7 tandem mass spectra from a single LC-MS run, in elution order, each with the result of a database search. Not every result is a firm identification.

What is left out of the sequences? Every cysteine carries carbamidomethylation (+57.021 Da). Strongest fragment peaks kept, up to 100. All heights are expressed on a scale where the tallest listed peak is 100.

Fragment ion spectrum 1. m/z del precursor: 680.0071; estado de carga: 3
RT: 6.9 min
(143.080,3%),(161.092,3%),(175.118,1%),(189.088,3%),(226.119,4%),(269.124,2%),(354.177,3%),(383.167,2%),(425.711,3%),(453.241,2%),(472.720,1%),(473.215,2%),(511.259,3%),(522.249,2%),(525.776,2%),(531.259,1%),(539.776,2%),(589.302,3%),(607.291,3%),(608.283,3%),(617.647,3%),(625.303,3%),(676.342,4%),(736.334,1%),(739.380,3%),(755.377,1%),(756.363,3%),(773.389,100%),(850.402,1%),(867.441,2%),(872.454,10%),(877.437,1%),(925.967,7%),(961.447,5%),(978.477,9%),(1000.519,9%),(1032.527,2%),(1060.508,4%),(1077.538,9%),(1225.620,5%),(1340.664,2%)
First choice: STPGNNKNPQQVPSTQNAR (confidence 90%)
Explained peaks: 161.092 -> a(2)+, 175.118 -> y(1)+, 189.088 -> b(2)+, 226.119 -> internal-PQ, 269.124 -> internal-PGN, 354.177 -> internal-PQQ, 383.167 -> internal-PGNN, 453.241 -> internal-PQQV, 511.259 -> internal-PGNNK, 589.302 -> y(5)+, 625.303 -> internal-PGNNKN, 676.342 -> y(6)+, 755.377 -> y(7)-H2O+, 756.363 -> y(7)-NH3+, 773.389 -> y(7)+, 872.454 -> y(8)+, 1000.519 -> y(9)+, 1225.620 -> y(11)+

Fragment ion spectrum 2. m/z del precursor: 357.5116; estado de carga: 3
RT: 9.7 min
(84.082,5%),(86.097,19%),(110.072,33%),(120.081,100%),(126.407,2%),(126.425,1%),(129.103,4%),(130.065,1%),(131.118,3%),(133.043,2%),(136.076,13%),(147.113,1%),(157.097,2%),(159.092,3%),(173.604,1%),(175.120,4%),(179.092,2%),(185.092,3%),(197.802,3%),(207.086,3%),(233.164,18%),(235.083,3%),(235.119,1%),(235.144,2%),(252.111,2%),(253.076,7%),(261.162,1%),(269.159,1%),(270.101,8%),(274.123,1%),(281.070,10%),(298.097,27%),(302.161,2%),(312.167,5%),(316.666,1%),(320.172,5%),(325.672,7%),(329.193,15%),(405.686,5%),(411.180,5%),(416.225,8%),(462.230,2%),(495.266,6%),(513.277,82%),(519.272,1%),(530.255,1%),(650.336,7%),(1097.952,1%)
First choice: FLCHPSPGR (confidence 99%)
Explained peaks: 86.097 -> imm. L/I, 110.072 -> imm. H, 120.081 -> imm. F, 133.043 -> imm. C(cam), 157.097 -> internal-PS-CO, 175.120 -> y(1)+, 185.092 -> internal-PS, 233.164 -> a(2)+, 235.119 -> internal-HP, 261.162 -> b(2)+, 270.101 -> internal-CH-CO, 274.123 -> internal-LC, 298.097 -> internal-CH, 312.167 -> y(3)-NH3+, 316.666 -> y(6)-H2O++, 325.672 -> y(6)++, 329.193 -> y(3)+, 405.686 -> y(7)++, 411.180 -> internal-LCH, 416.225 -> y(4)+, 462.230 -> y(8)++, 495.266 -> y(5)-H2O+, 513.277 -> y(5)+, 650.336 -> y(6)+

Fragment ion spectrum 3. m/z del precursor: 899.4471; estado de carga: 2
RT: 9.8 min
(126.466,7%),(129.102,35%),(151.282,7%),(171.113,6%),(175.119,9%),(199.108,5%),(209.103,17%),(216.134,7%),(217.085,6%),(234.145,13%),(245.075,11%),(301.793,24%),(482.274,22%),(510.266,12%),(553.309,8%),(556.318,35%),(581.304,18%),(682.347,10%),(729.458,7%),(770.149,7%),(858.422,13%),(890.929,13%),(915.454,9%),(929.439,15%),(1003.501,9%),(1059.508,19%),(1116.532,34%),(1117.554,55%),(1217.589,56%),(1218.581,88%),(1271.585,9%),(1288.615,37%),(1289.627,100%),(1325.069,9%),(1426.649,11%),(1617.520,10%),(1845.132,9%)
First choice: GLTTHATGGSNSSAPAGGVR (confidence 90%)
Explained peaks: 171.113 -> b(2)+, 175.119 -> y(1)+, 510.266 -> b(5)+, 553.309 -> a(6)+, 556.318 -> y(6)+, 581.304 -> b(6)+, 682.347 -> b(7)+, 890.929 -> p-NH3++, 915.454 -> y(10)+, 1059.508 -> y(12)+, 1116.532 -> y(13)+, 1217.589 -> y(14)+, 1271.585 -> y(15)-NH3+, 1288.615 -> y(15)+

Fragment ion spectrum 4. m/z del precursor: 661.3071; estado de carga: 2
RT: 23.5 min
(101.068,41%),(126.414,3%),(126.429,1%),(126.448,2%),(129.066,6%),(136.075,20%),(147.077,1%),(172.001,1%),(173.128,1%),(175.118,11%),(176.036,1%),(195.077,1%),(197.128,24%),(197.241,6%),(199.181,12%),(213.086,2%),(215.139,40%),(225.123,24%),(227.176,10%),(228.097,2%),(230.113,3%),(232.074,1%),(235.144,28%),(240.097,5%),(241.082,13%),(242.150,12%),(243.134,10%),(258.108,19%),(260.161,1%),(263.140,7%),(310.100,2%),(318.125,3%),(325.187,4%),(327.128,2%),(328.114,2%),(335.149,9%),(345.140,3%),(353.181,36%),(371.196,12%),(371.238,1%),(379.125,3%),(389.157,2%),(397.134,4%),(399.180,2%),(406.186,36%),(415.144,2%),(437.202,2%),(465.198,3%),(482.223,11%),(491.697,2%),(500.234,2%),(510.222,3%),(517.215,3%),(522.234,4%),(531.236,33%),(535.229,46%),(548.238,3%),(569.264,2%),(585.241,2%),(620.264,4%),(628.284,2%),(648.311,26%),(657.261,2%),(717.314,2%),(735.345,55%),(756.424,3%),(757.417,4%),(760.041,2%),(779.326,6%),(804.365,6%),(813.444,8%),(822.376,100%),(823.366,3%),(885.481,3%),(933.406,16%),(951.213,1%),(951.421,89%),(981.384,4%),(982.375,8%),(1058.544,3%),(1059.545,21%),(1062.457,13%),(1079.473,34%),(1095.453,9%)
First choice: EGALEM(+15.99)M(+15.99)EGIPL (confidence 60%)
Explained peaks: 230.113 -> a(3)+, 240.097 -> b(3)-H2O+, 242.150 -> internal-GAL, 258.108 -> b(3)+, 353.181 -> b(4)-H2O+, 371.196 -> b(4)+, 482.223 -> b(5)-H2O+, 500.234 -> b(5)+, 804.365 -> y(7)-H2O+, 822.376 -> y(7)+, 933.406 -> y(8)-H2O+, 951.421 -> y(8)+

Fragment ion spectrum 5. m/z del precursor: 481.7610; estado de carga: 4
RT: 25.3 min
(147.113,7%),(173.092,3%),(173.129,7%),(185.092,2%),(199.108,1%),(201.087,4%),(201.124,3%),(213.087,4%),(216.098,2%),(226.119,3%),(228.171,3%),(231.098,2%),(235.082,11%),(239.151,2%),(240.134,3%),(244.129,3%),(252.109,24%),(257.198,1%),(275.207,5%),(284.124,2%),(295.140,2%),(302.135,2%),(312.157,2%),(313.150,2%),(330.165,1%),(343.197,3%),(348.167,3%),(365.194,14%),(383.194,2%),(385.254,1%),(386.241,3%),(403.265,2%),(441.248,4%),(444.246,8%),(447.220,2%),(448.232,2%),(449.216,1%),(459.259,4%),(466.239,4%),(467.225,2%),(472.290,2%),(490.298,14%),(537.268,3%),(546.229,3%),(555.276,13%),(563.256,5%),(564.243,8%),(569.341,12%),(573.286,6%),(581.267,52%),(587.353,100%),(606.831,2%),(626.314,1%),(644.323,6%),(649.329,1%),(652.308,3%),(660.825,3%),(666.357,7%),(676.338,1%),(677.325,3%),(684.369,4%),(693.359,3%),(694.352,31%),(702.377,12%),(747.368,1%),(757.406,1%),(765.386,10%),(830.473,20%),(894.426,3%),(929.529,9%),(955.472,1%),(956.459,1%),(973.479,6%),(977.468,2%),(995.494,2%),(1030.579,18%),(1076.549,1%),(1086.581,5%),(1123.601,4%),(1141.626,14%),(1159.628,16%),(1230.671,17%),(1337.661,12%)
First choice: NHLTDLAETVKDPSQKK (confidence 99%)
Explained peaks: 147.113 -> y(1)+, 173.092 -> internal-AE-CO, 173.129 -> internal-TV-CO, 185.092 -> internal-PS, 201.087 -> internal-AE, 201.124 -> internal-TV, 213.087 -> internal-DP, 216.098 -> internal-SQ, 228.171 -> internal-VK, 231.098 -> internal-ET, 235.082 -> b(2)-NH3+, 244.129 -> internal-KD, 252.109 -> b(2)+, 257.198 -> y(2)-H2O+, 275.207 -> y(2)+, 284.124 -> internal-AET-H2O, 295.140 -> internal-PSQ-H2O, 302.135 -> internal-AET, 312.157 -> internal-LTD-H2O, 313.150 -> internal-PSQ, 330.165 -> internal-LTD, 343.197 -> internal-VKD, 348.167 -> b(3)-NH3+, 365.194 -> b(3)+, 383.194 -> b(7)++, 385.254 -> y(3)-H2O+, 386.241 -> y(3)-NH3+, 403.265 -> y(3)+, 441.248 -> internal-PSQK, 444.246 -> internal-TVKD, 448.232 -> b(4)-H2O+, 449.216 -> b(4)-NH3+, 466.239 -> b(4)+, 467.225 -> internal-HLTD, 472.290 -> y(4)-H2O+, 490.298 -> y(4)+, 563.256 -> b(5)-H2O+, 564.243 -> b(5)-NH3+, 569.341 -> y(5)-H2O+, 581.267 -> b(5)+, 587.353 -> y(5)+, 606.831 -> y(11)-H2O++, 660.825 -> b(12)-NH3++, 666.357 -> a(6)+, 676.338 -> b(6)-H2O+, 677.325 -> b(6)-NH3+, 684.369 -> y(6)-H2O+, 694.352 -> b(6)+, 702.377 -> y(6)+, 747.368 -> b(7)-H2O+, 765.386 -> b(7)+, 830.473 -> y(7)+, 894.426 -> b(8)+, 929.529 -> y(8)+, 977.468 -> b(9)-H2O+, 995.494 -> b(9)+, 1030.579 -> y(9)+, 1076.549 -> b(10)-H2O+, 1141.626 -> y(10)-H2O+, 1159.628 -> y(10)+, 1230.671 -> y(11)+, 1337.661 -> b(12)+

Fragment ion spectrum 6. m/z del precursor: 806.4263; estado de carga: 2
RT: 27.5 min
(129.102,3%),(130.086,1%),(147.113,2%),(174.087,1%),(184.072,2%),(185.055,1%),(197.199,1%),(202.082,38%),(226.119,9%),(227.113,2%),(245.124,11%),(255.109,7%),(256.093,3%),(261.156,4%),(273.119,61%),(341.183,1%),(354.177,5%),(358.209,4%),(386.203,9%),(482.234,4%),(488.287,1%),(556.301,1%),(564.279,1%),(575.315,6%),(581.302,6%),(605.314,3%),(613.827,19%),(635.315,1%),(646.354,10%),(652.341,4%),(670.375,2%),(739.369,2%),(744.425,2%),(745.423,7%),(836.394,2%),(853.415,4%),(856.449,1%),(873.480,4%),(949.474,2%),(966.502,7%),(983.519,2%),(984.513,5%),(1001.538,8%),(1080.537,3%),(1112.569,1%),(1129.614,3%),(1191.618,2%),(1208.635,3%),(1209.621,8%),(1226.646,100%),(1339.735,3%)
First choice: NSAIPQQQVASNINK (confidence 99%)
Explained peaks: 129.102 -> y(1)-H2O+, 130.086 -> y(1)-NH3+, 147.113 -> y(1)+, 174.087 -> a(2)+, 184.072 -> b(2)-H2O+, 185.055 -> b(2)-NH3+, 202.082 -> b(2)+, 226.119 -> internal-PQ, 245.124 -> a(3)+, 255.109 -> b(3)-H2O+, 256.093 -> b(3)-NH3+, 261.156 -> y(2)+, 273.119 -> b(3)+, 354.177 -> internal-PQQ, 358.209 -> a(4)+, 386.203 -> b(4)+, 482.234 -> internal-PQQQ, 488.287 -> y(4)+, 556.301 -> y(10)-H2O++, 575.315 -> y(5)+, 581.302 -> internal-PQQQV, 605.314 -> y(11)-NH3++, 613.827 -> y(11)++, 646.354 -> y(6)+, 652.341 -> internal-PQQQVA, 670.375 -> y(12)++, 739.369 -> b(7)+, 745.423 -> y(7)+, 856.449 -> y(8)-NH3+, 873.480 -> y(8)+, 949.474 -> b(9)-NH3+, 966.502 -> b(9)+, 983.519 -> y(9)-H2O+, 984.513 -> y(9)-NH3+, 1001.538 -> y(9)+, 1112.569 -> y(10)-NH3+, 1208.635 -> y(11)-H2O+, 1209.621 -> y(11)-NH3+, 1226.646 -> y(11)+, 1339.735 -> y(12)+

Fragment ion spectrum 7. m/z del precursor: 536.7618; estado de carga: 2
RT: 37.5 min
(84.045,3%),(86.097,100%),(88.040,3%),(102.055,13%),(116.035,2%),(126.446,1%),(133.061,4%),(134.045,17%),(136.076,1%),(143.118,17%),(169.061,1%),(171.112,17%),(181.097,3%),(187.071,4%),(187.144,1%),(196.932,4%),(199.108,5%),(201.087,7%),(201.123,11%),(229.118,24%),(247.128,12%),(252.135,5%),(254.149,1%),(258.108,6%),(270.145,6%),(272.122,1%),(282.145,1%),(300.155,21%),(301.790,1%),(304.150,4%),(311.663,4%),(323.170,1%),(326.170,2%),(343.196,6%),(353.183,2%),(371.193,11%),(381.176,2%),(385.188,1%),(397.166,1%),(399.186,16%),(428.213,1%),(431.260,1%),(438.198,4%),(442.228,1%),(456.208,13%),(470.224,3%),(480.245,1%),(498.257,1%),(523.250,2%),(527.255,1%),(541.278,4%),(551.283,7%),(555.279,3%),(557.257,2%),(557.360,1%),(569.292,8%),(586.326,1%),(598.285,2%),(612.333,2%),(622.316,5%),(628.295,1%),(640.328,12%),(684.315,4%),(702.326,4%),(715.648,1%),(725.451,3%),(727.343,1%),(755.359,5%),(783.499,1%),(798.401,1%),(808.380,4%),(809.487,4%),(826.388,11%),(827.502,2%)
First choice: VEAAPTAEGLD (confidence 99%)
Explained peaks: 84.045 -> imm. E-H2O, 86.097 -> imm. L/I, 88.040 -> imm. D, 102.055 -> imm. E, 116.035 -> y(1)-H2O+, 134.045 -> y(1)+, 143.118 -> internal-GL-CO, 169.061 -> internal-EG-H2O, 171.112 -> internal-GL, 181.097 -> internal-PT-H2O, 187.071 -> internal-EG, 199.108 -> internal-PT, 201.087 -> internal-EA, 201.123 -> a(2)+, 229.118 -> b(2)+, 247.128 -> y(2)+, 252.135 -> internal-APT-H2O, 258.108 -> internal-AEG, 270.145 -> internal-APT, 272.122 -> internal-EAA, 282.145 -> b(3)-H2O+, 300.155 -> b(3)+, 304.150 -> y(3)+, 343.196 -> a(4)+, 353.183 -> b(4)-H2O+, 371.193 -> b(4)+, 399.186 -> internal-PTAE, 456.208 -> internal-PTAEG, 551.283 -> b(6)-H2O+, 569.292 -> b(6)+, 612.333 -> a(7)+, 622.316 -> b(7)-H2O+, 640.328 -> b(7)+, 684.315 -> y(7)-H2O+, 702.326 -> y(7)+, 755.359 -> y(8)-H2O+, 798.401 -> a(9)+, 808.380 -> b(9)-H2O+, 826.388 -> b(9)+

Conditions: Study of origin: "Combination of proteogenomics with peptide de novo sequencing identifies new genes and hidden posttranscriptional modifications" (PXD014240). organism=Sordaria macrospora. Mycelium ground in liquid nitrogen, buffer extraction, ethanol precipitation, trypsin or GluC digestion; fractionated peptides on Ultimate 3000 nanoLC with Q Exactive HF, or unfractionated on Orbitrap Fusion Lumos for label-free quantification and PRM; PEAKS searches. Sample conditions: strain: R19027 (wild type); genotype: wild type; genome: PRJNA391581; material: mycelium; time: 7 days; medium: BMM liquid medium; method: trypsin digestion, pH 8. The digesting enzyme was trypsin.